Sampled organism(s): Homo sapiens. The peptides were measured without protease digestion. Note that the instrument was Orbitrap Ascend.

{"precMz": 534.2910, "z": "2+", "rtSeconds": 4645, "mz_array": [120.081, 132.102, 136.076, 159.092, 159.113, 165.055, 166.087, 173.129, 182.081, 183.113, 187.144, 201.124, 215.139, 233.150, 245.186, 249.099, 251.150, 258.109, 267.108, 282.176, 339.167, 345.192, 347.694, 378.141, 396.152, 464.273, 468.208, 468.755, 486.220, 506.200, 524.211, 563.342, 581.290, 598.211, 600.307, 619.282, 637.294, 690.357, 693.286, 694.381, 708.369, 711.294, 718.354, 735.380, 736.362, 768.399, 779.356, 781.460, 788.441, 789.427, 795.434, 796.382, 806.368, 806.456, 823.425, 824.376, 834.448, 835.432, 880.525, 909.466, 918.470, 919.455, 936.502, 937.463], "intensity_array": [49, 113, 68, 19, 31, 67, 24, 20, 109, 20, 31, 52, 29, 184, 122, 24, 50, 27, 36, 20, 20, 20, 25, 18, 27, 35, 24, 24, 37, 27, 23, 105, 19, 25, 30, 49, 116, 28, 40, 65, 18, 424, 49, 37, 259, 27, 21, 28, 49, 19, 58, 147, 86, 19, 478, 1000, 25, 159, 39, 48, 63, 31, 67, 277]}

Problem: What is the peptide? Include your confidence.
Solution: EHEQLVVTL (99%)

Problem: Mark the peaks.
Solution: 132.102 (y(1)) | 215.139 (y(2)-H2O) | 233.150 (y(2)) | 249.099 (b(2)-H2O) | 267.108 (b(2)) | 378.141 (b(3)-H2O) | 396.152 (b(3)) | 506.200 (b(4)-H2O) | 524.211 (b(4)) | 619.282 (b(5)-H2O) | 637.294 (b(5)) | 708.369 (a(6)) | 718.354 (b(6)-H2O) | 736.362 (b(6)) | 835.432 (b(7)) | 918.470 (b(8)-H2O) | 919.455 (b(8)-NH3)

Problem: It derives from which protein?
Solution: Golgi integral membrane protein 4 (GOLIM4, O00461), residues 209 to 217.

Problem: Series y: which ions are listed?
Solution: y1 and y2.